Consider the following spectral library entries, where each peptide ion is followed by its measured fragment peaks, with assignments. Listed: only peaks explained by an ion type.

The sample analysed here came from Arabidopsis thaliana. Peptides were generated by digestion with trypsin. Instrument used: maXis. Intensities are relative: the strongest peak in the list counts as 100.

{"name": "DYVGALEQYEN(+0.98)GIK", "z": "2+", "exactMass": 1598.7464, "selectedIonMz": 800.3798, "MZ": [251.103, 279.098, 378.166, 506.223, 724.349, 852.405, 981.451, 1094.537, 1165.573, 1222.595], "h": [49, 54, 21, 25, 14, 19, 64, 66, 25, 100], "ann": ["a2", "b2", "b3", "b5", "y6", "y7", "y8", "y9", "y10", "y11"]}
Match probability: 90%